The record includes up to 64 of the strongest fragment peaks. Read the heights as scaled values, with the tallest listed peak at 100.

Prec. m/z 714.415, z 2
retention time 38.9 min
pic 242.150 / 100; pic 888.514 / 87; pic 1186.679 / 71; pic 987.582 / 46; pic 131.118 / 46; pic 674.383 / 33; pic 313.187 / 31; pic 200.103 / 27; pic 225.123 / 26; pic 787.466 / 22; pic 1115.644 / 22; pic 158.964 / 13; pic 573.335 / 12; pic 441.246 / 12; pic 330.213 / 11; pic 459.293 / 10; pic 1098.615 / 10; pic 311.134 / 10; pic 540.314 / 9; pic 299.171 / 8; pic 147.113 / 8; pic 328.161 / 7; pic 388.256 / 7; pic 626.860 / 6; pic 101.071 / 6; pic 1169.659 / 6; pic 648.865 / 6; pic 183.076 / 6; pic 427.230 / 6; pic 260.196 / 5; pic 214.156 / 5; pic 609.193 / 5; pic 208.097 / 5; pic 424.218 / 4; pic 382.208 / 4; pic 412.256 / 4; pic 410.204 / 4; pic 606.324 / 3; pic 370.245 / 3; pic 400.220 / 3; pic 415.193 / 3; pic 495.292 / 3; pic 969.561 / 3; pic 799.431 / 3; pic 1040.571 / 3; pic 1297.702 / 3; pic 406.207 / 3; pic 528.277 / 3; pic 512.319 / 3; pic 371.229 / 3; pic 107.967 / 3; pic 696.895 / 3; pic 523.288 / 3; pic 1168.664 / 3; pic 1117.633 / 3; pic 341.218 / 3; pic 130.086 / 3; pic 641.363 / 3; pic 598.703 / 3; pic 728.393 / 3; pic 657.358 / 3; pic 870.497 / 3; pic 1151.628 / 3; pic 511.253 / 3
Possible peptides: no confident match
Neutral mass: 1426.815 Da

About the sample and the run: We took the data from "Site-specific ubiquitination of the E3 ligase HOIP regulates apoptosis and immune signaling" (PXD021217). Organism(s): Homo sapiens. The sample: strain: HEK293T; material: cells; extract: GST-linear TUBE pulldown, in-gel tryptic digest. Proteolytic enzyme: trypsin. The peptide ions were fragmented by HCD; the mass spectrometer was Q Exactive.